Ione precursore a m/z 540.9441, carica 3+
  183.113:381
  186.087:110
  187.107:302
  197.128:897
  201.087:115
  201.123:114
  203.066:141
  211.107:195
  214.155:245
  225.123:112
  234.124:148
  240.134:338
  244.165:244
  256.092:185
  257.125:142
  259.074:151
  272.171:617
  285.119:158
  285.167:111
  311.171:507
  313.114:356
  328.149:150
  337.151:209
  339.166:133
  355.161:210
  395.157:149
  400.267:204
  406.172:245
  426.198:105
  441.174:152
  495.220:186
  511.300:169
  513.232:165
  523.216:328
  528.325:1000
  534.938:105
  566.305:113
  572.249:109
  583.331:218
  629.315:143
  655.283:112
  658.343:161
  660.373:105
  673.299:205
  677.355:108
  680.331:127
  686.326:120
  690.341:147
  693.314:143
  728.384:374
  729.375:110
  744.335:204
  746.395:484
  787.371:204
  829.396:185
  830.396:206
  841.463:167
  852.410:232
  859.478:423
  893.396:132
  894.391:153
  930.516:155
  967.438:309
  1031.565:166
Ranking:
1. QINSM[Oxidation]TALW[Dioxidation]QRPK [0.90]
Elemental formula: C69H113N21O22S
Share of listed intensity explained: 31%
Species: Chlorobaculum tepidum
Order not fixed by the main ion series: Q1-I2, N3-M5, P12-K13
Annotation: 244.165 -> y2, 400.267 -> y3, 528.325 -> y4, 746.395 -> y5, 859.478 -> y6, 930.516 -> y7, 1031.565 -> y8, 690.341 -> y11^2, 511.300 -> y4-NH3, 658.343 -> y11-CH4SO^2, 225.123 -> b2-NH3, 339.166 -> b3-NH3, 426.198 -> b4-NH3, 572.249 -> b5-H2O, 673.299 -> b6-H2O, 744.335 -> b7-H2O, 680.331 -> b11-H2O^2, 214.155 -> a2, 534.938 -> precursor-H2O^3

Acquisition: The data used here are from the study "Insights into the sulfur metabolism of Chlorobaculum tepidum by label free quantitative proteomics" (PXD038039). Sampled organism(s): Chlorobaculum tepidum TLS. The enzyme used for digestion was trypsin. Ion dissociation was performed by HCD.